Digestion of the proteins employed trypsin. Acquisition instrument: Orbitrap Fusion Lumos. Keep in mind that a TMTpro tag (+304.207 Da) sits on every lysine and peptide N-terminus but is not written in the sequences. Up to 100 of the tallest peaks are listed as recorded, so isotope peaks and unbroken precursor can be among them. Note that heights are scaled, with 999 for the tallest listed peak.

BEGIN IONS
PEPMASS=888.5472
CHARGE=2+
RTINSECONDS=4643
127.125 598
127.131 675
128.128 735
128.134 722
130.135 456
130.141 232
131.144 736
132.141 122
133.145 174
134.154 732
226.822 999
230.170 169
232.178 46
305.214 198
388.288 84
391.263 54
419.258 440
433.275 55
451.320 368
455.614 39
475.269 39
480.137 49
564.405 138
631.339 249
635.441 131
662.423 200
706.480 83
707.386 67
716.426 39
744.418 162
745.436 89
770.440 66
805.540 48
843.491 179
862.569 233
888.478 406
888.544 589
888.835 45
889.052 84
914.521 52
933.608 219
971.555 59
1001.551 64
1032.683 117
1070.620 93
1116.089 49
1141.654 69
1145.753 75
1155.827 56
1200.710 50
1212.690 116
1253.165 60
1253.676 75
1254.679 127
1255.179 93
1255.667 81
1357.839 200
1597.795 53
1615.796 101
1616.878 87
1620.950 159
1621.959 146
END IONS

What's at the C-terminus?
K = lysine.

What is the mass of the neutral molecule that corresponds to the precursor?
Take the m/z, subtract 1.00728, multiply what remains by 2, and you get 1775.080 Da.

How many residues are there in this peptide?
12 residues long.

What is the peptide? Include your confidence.
NPDIVAGVAALK - 0.99

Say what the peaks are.
y1 (451.320) | y2 (564.405) | y3 (635.441) | y4 (706.480) | y5 (805.540) | y6 (862.569) | y7 (933.608) | y8 (1032.683) | y9 (1145.753) | y11 (1357.839) | b1 (419.258) | b3 (631.339) | b4 (744.418) | b5 (843.491) | b6 (914.521) | b7 (971.555) | b8 (1070.620) | b9 (1141.654) | b10 (1212.690) | a1 (391.263) | a4 (716.426) | precursor 2+ (888.544) | cleaved tag (305.214) | reporter (127.125) | reporter (127.131) | reporter (128.128) | reporter (128.134) | reporter (130.135) | reporter (130.141) | reporter (131.144) | reporter (132.141) | reporter (133.145) | reporter (134.154) | precursor 2+ iso1 (889.052)